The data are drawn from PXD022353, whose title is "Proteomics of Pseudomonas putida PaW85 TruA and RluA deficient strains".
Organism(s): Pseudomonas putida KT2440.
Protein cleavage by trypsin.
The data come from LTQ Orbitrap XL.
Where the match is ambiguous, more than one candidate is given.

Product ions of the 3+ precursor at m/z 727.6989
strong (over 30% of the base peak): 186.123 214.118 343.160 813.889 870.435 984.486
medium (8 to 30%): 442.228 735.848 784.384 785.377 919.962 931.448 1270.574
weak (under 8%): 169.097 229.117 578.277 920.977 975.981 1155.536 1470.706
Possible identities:
  NVEVIGVSIDSHFTHNAWR (confidence 98%)
Modifications: none; Theoretical neutral mass: 2180.0763 Da; Error: -0.7 ppm; Intensity explained: 99%; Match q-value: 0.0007; Protein: Thioredoxin peroxidase (tsaA, Q88NW9); Measured neutral mass: 2180.075 Da
Assignments:
y6 784.384
y7 931.448
y9 1155.536
y9++ 578.277
y10 1270.574
y12 1470.706
y12++ 735.848
y13++ 785.377
y14++ 813.889
y15++ 870.435
y16++ 919.962
y17++ 984.486
b2 214.118
b3 343.160
b4 442.228
y17-NH3++ 975.981
a2 186.123
int. VE 229.117